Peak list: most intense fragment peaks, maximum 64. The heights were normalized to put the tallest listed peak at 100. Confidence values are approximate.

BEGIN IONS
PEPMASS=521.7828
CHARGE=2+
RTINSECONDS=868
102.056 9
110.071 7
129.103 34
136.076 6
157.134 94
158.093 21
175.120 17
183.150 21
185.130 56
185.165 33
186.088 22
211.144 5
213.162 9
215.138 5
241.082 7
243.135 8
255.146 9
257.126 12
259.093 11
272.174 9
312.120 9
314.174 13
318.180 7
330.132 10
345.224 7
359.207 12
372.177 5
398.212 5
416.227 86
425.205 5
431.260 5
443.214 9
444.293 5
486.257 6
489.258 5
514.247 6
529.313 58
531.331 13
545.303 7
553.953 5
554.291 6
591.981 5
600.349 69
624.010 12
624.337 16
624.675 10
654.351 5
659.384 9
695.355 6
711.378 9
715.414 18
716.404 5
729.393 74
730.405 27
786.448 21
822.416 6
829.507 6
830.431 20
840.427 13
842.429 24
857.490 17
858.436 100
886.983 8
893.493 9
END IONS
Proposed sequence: ALEEALGSPR
Estimated probability: 99%
PTMs: none | Molecular formula: C44H75N13O16 | Precursor error: +5.3 ppm | Share of listed intensity explained: 61% | Backbone bonds with an ion: 8 of 9 | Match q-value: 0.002 | Protein match: Antifreeze-like/N-acetylneuraminic acid synthase C-terminal (DEACI_2064, A0A8S0WRA5) | Protein's organism: Acididesulfobacillus acetoxydans
Labelled peaks:
102.06: Imm-E
157.13: a2
158.09: y1-NH3
175.12: y1
185.13: b2
215.14: int(LE-CO)
241.08: int(EE-H2O)
243.14: int(LE)
255.15: y2-NH3
259.09: int(EE)
272.17: y2
312.12: int(EEA-H2O)
314.17: b3
330.13: int(EEA)
359.21: y3
372.18: int(LEE)
416.23: y4
425.21: b4-H2O
443.21: b4
529.31: y5
600.35: y6
711.38: y7-H2O
729.39: y7
840.43: y8-H2O
858.44: y8
Likely co-fragmented peptide: VLPISERHEKYAQSVVAR, 4+, precursor 521.29. Ions: b2 213.16, y3 345.22, y4 444.29, y5 531.33, y6 659.38, y8 893.49

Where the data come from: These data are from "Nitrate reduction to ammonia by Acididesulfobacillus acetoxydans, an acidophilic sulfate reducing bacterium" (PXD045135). The sample under study is from Acididesulfobacillus acetoxydans. Conditions of this sample: strain: DSM 29876; material: cells; medium: anoxic basal medium with glycerol and yeast extract; time: mid-exponential phase; treatment: nitrate as electron acceptor (20 mM nitrate). The sample was digested using trypsin. Fragmentation was carried out by HCD, with Orbitrap Exploris 480 as the instrument.